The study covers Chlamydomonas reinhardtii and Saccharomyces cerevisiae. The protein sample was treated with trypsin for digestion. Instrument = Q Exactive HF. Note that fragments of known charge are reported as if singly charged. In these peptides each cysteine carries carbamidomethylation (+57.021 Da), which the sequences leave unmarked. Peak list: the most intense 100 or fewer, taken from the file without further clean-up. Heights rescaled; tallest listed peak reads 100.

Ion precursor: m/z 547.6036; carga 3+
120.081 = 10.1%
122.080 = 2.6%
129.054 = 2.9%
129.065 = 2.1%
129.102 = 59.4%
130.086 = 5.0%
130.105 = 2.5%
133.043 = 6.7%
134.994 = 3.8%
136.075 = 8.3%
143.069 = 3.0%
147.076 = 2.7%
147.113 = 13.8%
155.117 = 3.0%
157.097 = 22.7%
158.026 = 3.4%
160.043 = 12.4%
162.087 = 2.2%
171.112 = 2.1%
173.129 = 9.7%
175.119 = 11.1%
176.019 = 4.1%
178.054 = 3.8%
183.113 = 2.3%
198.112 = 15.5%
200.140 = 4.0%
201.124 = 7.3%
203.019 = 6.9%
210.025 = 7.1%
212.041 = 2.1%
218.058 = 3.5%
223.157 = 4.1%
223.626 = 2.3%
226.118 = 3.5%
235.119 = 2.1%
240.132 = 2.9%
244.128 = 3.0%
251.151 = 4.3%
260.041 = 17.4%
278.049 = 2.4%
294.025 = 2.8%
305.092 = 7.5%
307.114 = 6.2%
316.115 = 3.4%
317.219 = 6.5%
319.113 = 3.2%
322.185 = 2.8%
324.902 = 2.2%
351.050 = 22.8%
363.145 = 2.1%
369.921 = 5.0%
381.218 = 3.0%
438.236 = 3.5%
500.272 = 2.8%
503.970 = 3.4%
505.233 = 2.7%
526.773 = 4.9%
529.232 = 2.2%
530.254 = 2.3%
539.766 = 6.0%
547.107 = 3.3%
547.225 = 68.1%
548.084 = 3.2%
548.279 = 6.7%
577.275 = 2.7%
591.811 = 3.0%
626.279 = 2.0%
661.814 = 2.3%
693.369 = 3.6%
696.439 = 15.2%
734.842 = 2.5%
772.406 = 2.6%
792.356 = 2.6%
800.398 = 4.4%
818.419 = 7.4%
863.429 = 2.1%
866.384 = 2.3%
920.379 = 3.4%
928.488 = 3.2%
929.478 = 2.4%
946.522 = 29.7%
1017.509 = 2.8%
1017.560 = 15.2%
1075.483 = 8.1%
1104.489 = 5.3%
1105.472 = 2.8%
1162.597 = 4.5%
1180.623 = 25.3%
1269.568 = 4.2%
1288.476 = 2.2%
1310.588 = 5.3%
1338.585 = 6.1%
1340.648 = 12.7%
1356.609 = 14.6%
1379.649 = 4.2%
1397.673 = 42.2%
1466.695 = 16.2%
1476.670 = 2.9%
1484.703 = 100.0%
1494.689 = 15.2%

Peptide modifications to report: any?
Yes. Reportable: carbamylation on the N-terminus.

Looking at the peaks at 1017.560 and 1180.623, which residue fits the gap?
The separation is 163.063, consistent with tyrosine (Y) at residue mass 163.063.

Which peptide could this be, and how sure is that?
[+43.0058]-LSGCYAPRPSAGPHK [highly likely, 85%]

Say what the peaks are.
* 147.113 = y1
* 693.369 = y7
* 946.522 = y9
* 1017.560 = y10
* 1180.623 = y11
* 1340.648 = y12
* 1397.673 = y13
* 1484.703 = y14
* 157.097 = b1
* 244.128 = b2
* 1494.689 = b14
* 130.086 = y1-NH3
* 500.272 = y10-H2O^2+
* 1466.695 = y14-H2O
* 226.118 = b2-H2O
* 1476.670 = b14-H2O
* 129.102 = a1
* 129.065 = int. AG
* 218.058 = int. GC
* 235.119 = int. PH
* 305.092 = int. SGC
* 133.043 = imm. C(cam)
* 136.075 = imm. Y
* 130.105 = a1 isotope

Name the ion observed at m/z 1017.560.
Ion: y10. m/z: 1017.560. Corresponds to the last 10 residues (APRPSAGPHK), charge 1+.

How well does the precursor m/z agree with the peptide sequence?
Calculated m/z 547.6036 implies an error of 0.0 ppm.